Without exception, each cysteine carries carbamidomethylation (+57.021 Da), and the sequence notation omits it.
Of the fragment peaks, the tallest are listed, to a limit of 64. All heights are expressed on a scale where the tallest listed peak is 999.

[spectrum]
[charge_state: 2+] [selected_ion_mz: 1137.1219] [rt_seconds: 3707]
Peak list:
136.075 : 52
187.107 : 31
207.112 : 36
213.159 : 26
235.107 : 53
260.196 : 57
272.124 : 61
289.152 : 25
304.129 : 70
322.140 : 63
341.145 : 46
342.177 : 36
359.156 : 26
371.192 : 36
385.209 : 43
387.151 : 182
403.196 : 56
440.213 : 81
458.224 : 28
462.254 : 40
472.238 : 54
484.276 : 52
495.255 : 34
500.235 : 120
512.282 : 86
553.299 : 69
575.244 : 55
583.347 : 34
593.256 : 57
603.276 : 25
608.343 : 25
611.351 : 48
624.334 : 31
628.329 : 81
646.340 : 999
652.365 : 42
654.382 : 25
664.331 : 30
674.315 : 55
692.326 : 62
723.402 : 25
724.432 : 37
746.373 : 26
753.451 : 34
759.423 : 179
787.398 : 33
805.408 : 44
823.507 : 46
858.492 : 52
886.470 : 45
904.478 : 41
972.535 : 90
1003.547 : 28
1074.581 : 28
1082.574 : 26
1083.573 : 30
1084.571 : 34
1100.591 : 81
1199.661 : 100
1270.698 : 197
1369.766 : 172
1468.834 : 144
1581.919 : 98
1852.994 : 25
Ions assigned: 260.196: y2 +IK | 462.254: y4 +SD | 646.340: y6 +PS | 759.423: y7 +I | 858.492: y8 +V | 972.535: y9 +N | 1100.591: y10 +Q | 1199.661: y11 +V | 1270.698: y12 +A | 1369.766: y13 +V | 1468.834: y14 +V | 1581.919: y15 +I | 235.107: b2 +YA | 322.140: b3 +S | 593.256: b6 +VGD | 692.326: b7 +V | 805.408: b8 +I | 904.478: b9 +V | 1003.547: b10 +V | 1074.581: b11 +A | 628.329: y6-H2O | 1082.574: y10-H2O | 1083.573: y10-NH3 | 304.129: b3-H2O | 403.196: b4-H2O | 575.244: b6-H2O | 674.315: b7-H2O | 787.398: b8-H2O | 886.470: b9-H2O | 207.112: a2 | 664.331: a7 | 187.107: int(SV) | 213.159: int(VI) | 272.124: int(VGD) | 342.177: int(VQN) | 359.156: int(SVGD) | 371.192: int(VGDV) | 385.209: int(GDVI) | 387.151: int(PSSD) | 500.235: int(PSSDI) | 136.075: imm Y | 1084.571: y10-NH3 13C
Best hit: YASVGDVIVVAVQNVIPSSDIK (very strong)
Mods: none
Molecular formula: C102H169N25O33
Mass error: -1.0 ppm
Share of listed intensity explained: 81%
Bond coverage: 15 of 21
Species: Prevotella intermedia
Measured neutral mass: 2272.229 Da
Order not shown by the fragments: Y1-A2, V4-D6, P17-S18, S19-D20, I21-K22

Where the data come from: Taxonomy: Prevotella intermedia ATCC 25611 = DSM 20706. Sample details: strain: ATCC 25611. The proteins were cleaved with trypsin. Spectra from Orbitrap Fusion Lumos.